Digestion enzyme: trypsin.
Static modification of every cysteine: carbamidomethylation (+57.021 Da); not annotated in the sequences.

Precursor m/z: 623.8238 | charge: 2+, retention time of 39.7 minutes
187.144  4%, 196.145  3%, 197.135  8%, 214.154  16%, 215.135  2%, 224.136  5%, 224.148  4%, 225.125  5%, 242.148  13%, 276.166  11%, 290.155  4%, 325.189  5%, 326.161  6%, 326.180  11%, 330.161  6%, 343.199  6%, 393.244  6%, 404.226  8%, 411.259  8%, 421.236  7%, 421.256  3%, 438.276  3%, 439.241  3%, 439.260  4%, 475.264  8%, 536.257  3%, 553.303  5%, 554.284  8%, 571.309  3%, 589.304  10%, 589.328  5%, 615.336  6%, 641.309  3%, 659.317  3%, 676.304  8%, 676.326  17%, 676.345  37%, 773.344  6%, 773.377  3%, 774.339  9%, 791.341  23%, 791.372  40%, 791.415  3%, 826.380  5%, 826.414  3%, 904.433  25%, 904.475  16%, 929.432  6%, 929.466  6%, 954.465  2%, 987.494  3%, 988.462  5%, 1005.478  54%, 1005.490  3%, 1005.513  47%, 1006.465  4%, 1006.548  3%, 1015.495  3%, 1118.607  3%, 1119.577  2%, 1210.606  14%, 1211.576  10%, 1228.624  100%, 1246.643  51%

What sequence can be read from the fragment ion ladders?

Since the precursor at m/z 623.8238 has charge 2+, its neutral mass is 1245.633 Da.

The y ions, taken from the C-terminus, build up from water plus a proton (19.018):
y2 276.166: +257.148 = a mass that would fit E + K, or R + T
y3 404.226: +128.060 = Q
y4 475.264: +71.038 = A
y5 589.304: +114.040 = N
y6 676.345: +87.041 = S
y7 791.372: +115.027 = D
y9 1005.490: +214.118 = a mass that would fit L/I + T
Intact peptide (MH+) less the final y ion: 241.15 = a mass that would fit L/I + Q

Stepping through the b ions from the N-terminus, beginning from a proton (1.007):
b2 242.148: +241.141 = a mass that would fit L/I + Q
b3 343.199: +101.051 = T
b5 571.309: +228.110 = a mass that would fit D + L/I, or E + V, or M + P

b 343.199 plus y 791.372 differs from the neutral mass plus two protons by 113.08 = L/I

These singly charged ions give only part of the sequence: <241.141>TLDSNAQ<257.148>. Each L may be isoleucine.

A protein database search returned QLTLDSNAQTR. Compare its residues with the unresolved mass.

241.141: QL, 241.143 by calculation
257.148: TR, 257.149 by calculation
Calculated mass 1245.631 Da; observed 1245.633 Da.

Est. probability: 0.99
Fragment ions:
a2: 214.154
b2-H2O: 224.136
b2-NH3: 225.125
b2: 242.148
y2: 276.166
b3-H2O: 325.189
y6-NH3++: 330.161
b3: 343.199
y3: 404.226
b4-H2O: 438.276
b4-NH3: 439.260
y4: 475.264
b5-H2O: 553.303
b5-NH3: 554.284
b5: 571.309
y5: 589.304
b6-NH3: 641.309
y6-NH3: 659.317
y6: 676.345
y7-H2O: 773.344
y7-NH3: 774.339
y7: 791.372
b8-NH3: 826.380
y8: 904.433
b9-NH3: 954.465
y9-H2O: 987.494
y9-NH3: 988.462
y9: 1005.490
precursor: 1246.643